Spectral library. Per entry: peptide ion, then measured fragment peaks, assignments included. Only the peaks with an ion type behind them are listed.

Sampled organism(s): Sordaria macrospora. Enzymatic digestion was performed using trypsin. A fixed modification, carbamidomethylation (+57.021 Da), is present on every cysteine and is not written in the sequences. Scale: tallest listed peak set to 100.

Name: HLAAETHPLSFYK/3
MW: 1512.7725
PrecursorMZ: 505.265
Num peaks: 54
115.087 3 int(AA-CO)
120.081 13 immonium F
129.102 47 y1-H2O
130.086 25 y1-NH3
136.075 33 immonium Y
143.082 3 int(AA)
147.113 24 y1
157.134 2 int(LA-CO)
183.149 11 int(PL-CO)
185.129 4 int(LA)
211.119 2 int(TH-CO)
211.144 9 int(PL)
223.155 48 a2
235.108 2 int(SF)
239.113 9 int(TH)
251.150 55 b2
280.166 7 int(PLS-H2O)
292.165 3 y2-H2O
298.176 9 int(PLS)
304.178 7 b3-H2O
310.177 14 y2
322.187 9 b3
368.156 2 int(ETH)
377.710 11 y6 2+
380.690 10 b7 2+
393.225 7 b4
429.214 3 b8 2+
439.193 2 int(AETH)
445.242 8 int(PLSF)
457.244 7 y3
485.758 7 b9 2+
494.274 2 a5
520.271 16 b10-H2O 2+
522.266 13 b5
529.272 7 b10 2+
544.276 21 y4
552.282 2 y9-H2O 2+
595.318 9 a6
596.797 3 y10 2+
605.304 26 b6-H2O
608.306 6 int(PLSFY)
623.315 28 b6
657.360 11 y5
688.862 3 y12 2+
736.394 6 y6-H2O
742.361 5 b7-H2O
754.413 100 y6
760.370 11 b7
873.452 2 y7-H2O
891.466 6 y7
992.520 5 y8
1186.604 13 b11-H2O
1192.591 3 y10
1263.628 15 y11
Probability: 0.99

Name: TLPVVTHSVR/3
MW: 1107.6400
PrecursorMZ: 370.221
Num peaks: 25
86.097 20 immonium L/I
110.071 6 immonium H
112.088 2 immonium R-NH3
175.119 7 y1
187.144 100 a2
197.128 29 b2-H2O
201.123 1 int(VT)
215.139 11 b2
249.643 3 y4 2+
274.188 2 y2
296.197 5 int(PVV)
298.844 3 y8 3+
300.167 5 y5 2+
349.701 8 y6 2+
361.218 10 y3
397.242 2 int(PVVT)
399.236 3 y7 2+
447.762 9 y8 2+
498.278 14 y4
582.303 1 y5-NH3
599.324 30 y5
680.383 1 y6-H2O
681.368 1 y6-NH3
698.390 50 y6
797.460 15 y7
Probability: 0.99

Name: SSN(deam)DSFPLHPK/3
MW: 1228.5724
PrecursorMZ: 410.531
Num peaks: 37
86.095 26 immonium L/I
88.040 3 immonium D
110.071 37 immonium H
120.081 89 immonium F
129.102 16 y1-H2O
130.086 3 y1-NH3
147.076 29 a2
147.112 7 y1
157.061 6 b2-H2O
175.071 18 b2
185.056 12 int(SN(deam)-H2O)
191.118 2 y3 2+
203.066 13 int(SN(deam))
226.155 6 y2-H2O
231.061 16 int(N(deam)D)
235.116 5 int(HP)
244.165 28 y2
251.150 4 int(LH)
272.087 3 b3-H2O
273.072 2 b3-NH3
290.098 2 b3
300.083 19 int(SN(deam)D-H2O)
318.092 19 int(SN(deam)D)
348.202 40 int(PLH)
363.213 5 y3-H2O
369.716 2 y6 2+
381.224 17 y3
387.114 8 b4-H2O
405.126 4 b4
474.148 7 b5-H2O
492.156 4 b5
494.305 8 y4
495.269 4 int(FPLH)
591.361 100 y5
738.428 6 y6
825.462 9 y7
940.477 2 y8
Probability: 0.98

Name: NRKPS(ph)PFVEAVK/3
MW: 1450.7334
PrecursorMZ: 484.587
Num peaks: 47
120.081 1 immonium F
129.103 37 y1-H2O
130.087 45 y1-NH3
143.118 6 int(AV-CO)
147.113 49 y1
171.113 2 int(AV)
173.092 1 int(EA-CO)
201.086 2 int(EA)
217.134 6 int(PF-CO)
229.118 4 int(VE)
245.128 6 int(PF)
246.181 9 y2
248.655 2 b4 2+
254.125 5 b2-NH3
271.151 11 b2
283.164 17 b5-H3PO4 2+
300.155 9 int(VEA)
317.217 10 y3
331.691 7 b6-H3PO4 2+
332.150 1 b5 2+
344.198 3 int(PFV)
382.218 2 b3-NH3
395.229 21 y7 2+
399.247 22 b3
446.255 22 y4
447.221 4 int(FVEA)
451.926 100 precursor-H3PO4 3+
454.216 1 b7 2+
454.758 18 b8-H3PO4 2+
473.239 4 int(PFVE)
478.912 2 precursor-NH3 3+
479.271 1 b4-NH3
503.748 4 b8 2+
519.280 22 b9-H3PO4 2+
544.278 7 int(PFVEA)
545.333 21 y5
554.798 45 b10-H3PO4 2+
565.320 35 b5-H3PO4
568.271 9 b9 2+
603.787 10 b10 2+
643.342 2 int(PFVEAV)
692.396 20 y6
789.452 19 y7
809.439 33 b7-H3PO4
858.471 3 y8-H3PO4
908.501 1 b8-H3PO4
1207.653 11 b11-H3PO4
Probability: 0.99

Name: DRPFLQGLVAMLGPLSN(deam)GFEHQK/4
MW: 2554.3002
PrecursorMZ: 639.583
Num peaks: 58
203.084 7 int(AM)
211.144 5 int(PL)
217.135 13 int(PF-CO)
245.129 6 int(PF)
255.109 3 b2-NH3
257.160 3 y2-H2O
258.145 4 y2-NH3
266.124 2 int(HQ)
268.166 9 int(LGP)
270.180 3 int(GLV)
272.135 4 b2
275.172 5 y2
299.172 3 int(LQG)
302.152 9 int(VAM)
315.172 2 b5 2+
341.217 2 int(GLVA)
355.195 4 int(GPLS)
373.188 3 y6 2+
399.200 2 b7-NH3 2+
412.229 14 y3
470.222 2 int(PLSN(deam)G)
474.211 2 y8 2+
488.261 4 a4
516.257 23 b4
541.271 5 y4
549.308 4 b10 2+
598.783 5 y11-H2O 2+
599.272 2 y11-NH3 2+
601.345 6 a5
629.342 22 b5
688.337 2 y5
728.341 2 y6-NH3
745.362 35 y6
757.398 21 b6
814.420 100 b7
842.378 4 y7-H2O
843.364 2 y7-NH3
860.389 47 y7
899.509 14 a8
910.478 3 b8-NH3
927.503 89 b8
929.408 5 y8-H2O
930.391 4 y8-NH3
947.419 74 y8
998.578 10 a9
1026.578 24 b9
1042.490 2 y9-H2O
1060.507 13 y9
1069.609 2 a10
1097.609 30 b10
1139.545 2 y10-H2O
1157.560 57 y10
1196.558 6 y11-H2O
1214.577 85 y11
1228.649 12 b11
1327.664 19 y12
1458.699 9 y13
1529.741 13 y14
Probability: 0.98